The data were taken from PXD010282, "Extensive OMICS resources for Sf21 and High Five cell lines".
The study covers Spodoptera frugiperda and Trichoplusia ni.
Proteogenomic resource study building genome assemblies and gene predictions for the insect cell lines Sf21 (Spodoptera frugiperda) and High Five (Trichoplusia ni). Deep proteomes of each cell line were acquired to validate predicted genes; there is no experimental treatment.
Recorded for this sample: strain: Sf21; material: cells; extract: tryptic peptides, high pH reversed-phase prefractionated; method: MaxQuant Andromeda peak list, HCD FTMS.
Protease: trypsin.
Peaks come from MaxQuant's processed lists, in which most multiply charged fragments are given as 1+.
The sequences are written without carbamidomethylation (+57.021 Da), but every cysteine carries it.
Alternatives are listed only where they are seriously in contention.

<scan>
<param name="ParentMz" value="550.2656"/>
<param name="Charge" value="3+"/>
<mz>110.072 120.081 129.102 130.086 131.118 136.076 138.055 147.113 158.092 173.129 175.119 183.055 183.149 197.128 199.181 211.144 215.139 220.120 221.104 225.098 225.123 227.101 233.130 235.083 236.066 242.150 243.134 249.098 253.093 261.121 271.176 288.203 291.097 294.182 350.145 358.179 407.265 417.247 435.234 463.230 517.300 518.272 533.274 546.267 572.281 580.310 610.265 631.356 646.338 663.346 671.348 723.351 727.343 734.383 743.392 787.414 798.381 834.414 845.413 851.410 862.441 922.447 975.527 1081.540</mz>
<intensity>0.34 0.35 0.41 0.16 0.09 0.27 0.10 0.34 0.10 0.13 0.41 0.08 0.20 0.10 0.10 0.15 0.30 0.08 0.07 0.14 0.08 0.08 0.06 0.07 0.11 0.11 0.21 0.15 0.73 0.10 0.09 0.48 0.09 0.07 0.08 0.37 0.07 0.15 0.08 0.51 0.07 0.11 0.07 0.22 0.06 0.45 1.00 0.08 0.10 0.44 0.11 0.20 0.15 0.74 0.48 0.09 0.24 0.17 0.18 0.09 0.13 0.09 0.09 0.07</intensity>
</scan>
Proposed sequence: DHPLM[Oxidation]LQAM[Oxidation]YELR
Reliability: confident
Competing matches: n/a
Theoretical neutral mass: 1647.7749 Da; Share of listed intensity explained: 67%; Bonds covered: 11 of 12; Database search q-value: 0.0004
Peaks accounted for:
ion	m/z
H immonium	110.072
Y immonium	136.076
y(1)-NH3	158.092
y(1)	175.119
int(PL-CO)	183.149
int(PL)	211.144
int(EL-CO)	215.139
a(2)	225.098
int(EL-H2O)	225.123
b(2)-H2O	235.083
int(LQ)	242.150
int(EL)	243.134
b(2)	253.093
y(2)-NH3	271.176
y(2)	288.203
b(3)	350.145
int(PLM[Oxidation])	358.179
y(3)	417.247
a(4)	435.234
b(4)	463.230
b(5)-CH4SO	546.267
y(4)	580.310
b(5)	610.265
y(5)-CH4SO	663.346
b(6)	723.351
y(5)	727.343
y(6)-CH4SO	734.383
b(7)-CH4SO	787.414
y(6)	798.381
b(7)	851.410
y(7)-CH4SO	862.441
b(8)	922.447
y(8)-CH4SO	975.527